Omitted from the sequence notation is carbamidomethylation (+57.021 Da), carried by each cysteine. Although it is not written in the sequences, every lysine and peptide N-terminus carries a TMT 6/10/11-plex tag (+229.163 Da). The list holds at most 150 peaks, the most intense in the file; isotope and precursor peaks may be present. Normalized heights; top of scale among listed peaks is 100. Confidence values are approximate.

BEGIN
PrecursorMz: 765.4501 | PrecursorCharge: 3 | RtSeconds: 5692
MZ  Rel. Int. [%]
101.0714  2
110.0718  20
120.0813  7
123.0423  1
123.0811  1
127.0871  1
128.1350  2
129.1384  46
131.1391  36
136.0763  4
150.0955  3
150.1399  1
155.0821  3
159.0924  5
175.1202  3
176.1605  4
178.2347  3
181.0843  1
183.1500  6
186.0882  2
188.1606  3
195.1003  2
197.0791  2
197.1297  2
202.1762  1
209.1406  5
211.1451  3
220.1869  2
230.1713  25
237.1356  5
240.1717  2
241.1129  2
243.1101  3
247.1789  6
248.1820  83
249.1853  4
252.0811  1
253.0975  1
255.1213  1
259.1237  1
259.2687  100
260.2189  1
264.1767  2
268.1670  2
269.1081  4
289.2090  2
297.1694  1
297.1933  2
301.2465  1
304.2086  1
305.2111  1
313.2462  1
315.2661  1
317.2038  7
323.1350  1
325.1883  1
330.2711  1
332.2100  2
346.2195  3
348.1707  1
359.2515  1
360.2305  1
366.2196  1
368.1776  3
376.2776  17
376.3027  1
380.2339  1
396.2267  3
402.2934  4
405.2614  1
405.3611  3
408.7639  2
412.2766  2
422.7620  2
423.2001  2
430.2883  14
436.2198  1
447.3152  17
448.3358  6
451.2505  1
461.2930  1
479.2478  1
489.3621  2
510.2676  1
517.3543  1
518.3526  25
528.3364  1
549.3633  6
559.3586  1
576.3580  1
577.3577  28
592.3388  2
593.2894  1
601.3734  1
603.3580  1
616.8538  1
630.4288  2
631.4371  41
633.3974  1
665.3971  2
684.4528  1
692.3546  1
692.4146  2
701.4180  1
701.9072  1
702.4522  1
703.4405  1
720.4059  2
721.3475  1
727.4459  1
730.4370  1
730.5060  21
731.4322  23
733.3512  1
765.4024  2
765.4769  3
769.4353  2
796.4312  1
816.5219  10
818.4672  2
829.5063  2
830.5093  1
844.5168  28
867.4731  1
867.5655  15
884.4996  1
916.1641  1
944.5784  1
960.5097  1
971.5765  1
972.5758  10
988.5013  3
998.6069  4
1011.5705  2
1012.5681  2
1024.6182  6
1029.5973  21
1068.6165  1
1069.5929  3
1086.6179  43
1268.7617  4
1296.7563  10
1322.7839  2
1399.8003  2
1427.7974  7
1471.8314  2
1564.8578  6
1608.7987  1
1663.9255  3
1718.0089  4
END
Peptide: SIFPGIQGGPLMHVIAAK 99%
Calculated mass: 2293.3386 Da
Precursor error: -4.4 ppm
Explained intensity: 62%
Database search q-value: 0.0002
Source protein: Serine hydroxymethyltransferase (glyA, P39148)
Species: Bacillus subtilis
Measured neutral mass: 2293.328 Da
Labelled peaks: immonium Q at 101.07; immonium H at 110.07; immonium F at 120.08; int(PG-CO) at 127.09; tag reporter at 128.14; tag reporter at 129.14; tag reporter at 131.14; int(PG) at 155.08; int(PL-CO) at 183.15; int(QG) at 186.09; int(HV-CO) at 209.14; int(PL) at 211.15; whole tag at 230.17; int(HV) at 237.14; int(MH-CO) at 241.11; int(QGG) at 243.11; int(PGI) at 268.17; int(MH) at 269.11; a1 at 289.21; b1 at 317.20; int(GGPL) at 325.19; y1-NH3 at 359.25; int(MHV) at 368.18; y1 at 376.28; int(PGIQ) at 396.23; a2 at 402.29; b2-H2O at 412.28; b2 at 430.29; y2 at 447.32; int(PLMH) at 479.25; int(PGIQGG) at 510.27; y3 at 518.35; a3 at 549.36; b3 at 577.36; y4 at 631.44; a5 at 703.44; y5 at 730.51; b5 at 731.43; a6 at 816.52; b6 at 844.52; y6 at 867.57; a7 at 944.58; b7 at 972.58; y7 at 998.61; b8-NH3 at 1012.57; b8 at 1029.60; b9-H2O at 1068.62; b9-NH3 at 1069.59; b9 at 1086.62; a11 at 1268.76; b11 at 1296.76; y11 at 1322.78; a12 at 1399.80; b12 at 1427.80; b13 at 1564.86; b14 at 1663.93; y15 at 1718.01

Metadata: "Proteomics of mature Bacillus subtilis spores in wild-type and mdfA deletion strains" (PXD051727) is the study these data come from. Origin (species): Bacillus subtilis PY79. Conditions of this sample: strain: PY79; material: mature spores; extract: high pH reversed-phase peptide fraction; fraction: 8. The protease used was trypsin. Data acquired on Orbitrap Fusion.